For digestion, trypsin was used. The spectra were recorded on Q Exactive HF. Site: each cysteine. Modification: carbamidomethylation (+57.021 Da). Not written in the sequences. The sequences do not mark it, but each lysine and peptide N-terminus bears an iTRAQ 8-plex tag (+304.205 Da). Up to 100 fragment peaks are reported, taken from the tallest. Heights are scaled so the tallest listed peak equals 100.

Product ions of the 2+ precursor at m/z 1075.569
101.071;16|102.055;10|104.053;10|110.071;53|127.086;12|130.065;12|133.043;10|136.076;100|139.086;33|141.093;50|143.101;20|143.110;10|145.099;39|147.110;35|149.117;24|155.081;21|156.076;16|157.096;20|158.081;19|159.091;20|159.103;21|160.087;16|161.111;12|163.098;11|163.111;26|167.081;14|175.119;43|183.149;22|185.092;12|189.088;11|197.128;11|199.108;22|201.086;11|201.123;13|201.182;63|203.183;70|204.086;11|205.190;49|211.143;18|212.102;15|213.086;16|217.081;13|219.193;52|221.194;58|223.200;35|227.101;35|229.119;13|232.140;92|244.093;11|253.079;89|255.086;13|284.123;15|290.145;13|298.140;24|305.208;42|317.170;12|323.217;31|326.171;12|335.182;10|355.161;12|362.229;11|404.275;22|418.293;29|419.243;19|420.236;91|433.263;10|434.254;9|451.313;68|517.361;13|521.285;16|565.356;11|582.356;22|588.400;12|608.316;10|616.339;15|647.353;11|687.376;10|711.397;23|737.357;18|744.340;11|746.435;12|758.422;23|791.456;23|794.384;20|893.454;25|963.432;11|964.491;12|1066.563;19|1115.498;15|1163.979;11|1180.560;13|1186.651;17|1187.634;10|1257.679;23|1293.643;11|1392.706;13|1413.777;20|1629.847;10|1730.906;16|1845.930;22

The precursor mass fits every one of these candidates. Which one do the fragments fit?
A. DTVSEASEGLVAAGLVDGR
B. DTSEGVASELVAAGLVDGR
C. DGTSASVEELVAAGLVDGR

Candidate B, DTSEGVASELVAAGLVDGR. Matched b and y ions: 12 for A, 20 for B and 10 for C.

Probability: 99%
Peak annotations:
y(2): 232.14
b(1): 420.24
y(1): 175.12
b(6): 893.45
y(8): 758.42
y(13): 1257.68
y(15): 1413.78
b(5): 794.38
precursor-H2O++: 1066.56
b(4): 737.36
y(12): 1186.65
y(18): 1730.91
b(2): 521.29
y(6): 616.34
b(11): 1392.71
b(9): 1180.56
b(7): 964.49
b(10): 1293.64
b(3): 608.32
y(17): 1629.85
y(7): 687.38
E immonium: 102.06